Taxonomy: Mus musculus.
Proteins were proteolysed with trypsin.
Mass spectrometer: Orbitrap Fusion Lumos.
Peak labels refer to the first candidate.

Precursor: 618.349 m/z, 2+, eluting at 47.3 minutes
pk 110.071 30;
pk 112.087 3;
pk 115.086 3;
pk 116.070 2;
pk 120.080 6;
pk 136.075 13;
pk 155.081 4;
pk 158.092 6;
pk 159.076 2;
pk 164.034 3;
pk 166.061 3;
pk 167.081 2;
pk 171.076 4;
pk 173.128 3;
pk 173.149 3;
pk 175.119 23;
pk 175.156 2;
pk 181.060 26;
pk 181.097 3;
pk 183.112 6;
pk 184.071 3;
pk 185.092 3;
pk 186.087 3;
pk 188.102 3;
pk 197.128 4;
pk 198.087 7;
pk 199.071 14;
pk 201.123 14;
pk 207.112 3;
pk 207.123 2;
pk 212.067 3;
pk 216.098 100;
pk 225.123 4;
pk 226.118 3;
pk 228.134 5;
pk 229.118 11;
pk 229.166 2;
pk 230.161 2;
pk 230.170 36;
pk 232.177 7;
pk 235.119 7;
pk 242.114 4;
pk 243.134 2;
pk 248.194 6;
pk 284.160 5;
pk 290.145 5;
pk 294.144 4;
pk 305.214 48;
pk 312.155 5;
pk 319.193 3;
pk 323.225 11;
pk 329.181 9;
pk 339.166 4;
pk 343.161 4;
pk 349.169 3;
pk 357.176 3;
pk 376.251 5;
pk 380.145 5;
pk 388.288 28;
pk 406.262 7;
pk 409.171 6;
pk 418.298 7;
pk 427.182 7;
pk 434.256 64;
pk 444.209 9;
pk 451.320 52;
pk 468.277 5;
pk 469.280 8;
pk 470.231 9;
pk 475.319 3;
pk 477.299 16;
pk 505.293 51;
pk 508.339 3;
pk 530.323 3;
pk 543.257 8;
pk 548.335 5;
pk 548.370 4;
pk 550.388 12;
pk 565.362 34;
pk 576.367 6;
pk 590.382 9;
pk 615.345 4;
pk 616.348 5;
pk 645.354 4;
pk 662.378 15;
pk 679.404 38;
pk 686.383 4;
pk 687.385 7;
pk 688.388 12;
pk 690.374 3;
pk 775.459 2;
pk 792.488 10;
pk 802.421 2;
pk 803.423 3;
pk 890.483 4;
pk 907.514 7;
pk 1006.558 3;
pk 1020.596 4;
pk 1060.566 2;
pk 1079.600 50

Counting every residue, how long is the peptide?
8 residues in total.

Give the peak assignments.
a2 at 188.102, b2-H2O at 198.087, b2-NH3 at 199.071, b2 at 216.098, whole tag at 305.214, b3-NH3 at 312.155, b3 at 329.181, internal DIN at 343.161, internal QLD at 357.176, b4-NH3 at 427.182, b4 at 444.209, y1 at 451.320, y2-NH3 at 548.335, y2 at 565.362, y3-NH3 at 662.378, y3 at 679.404, y4-NH3 at 775.459, y4 at 792.488, y5-NH3 at 890.483, y5 at 907.514, y6 at 1020.596

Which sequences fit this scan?
SQLDINNK[TMTpro] (confidence 99%)

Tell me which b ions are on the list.
b2, b3 and b4.

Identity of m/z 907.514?
The ion at m/z 907.514 is y5, corresponding to the last 5 residues (DINNK), charge 1+.

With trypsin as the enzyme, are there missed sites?
Count: 0.

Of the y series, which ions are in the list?
y1, y2, y3, y4, y5 and y6.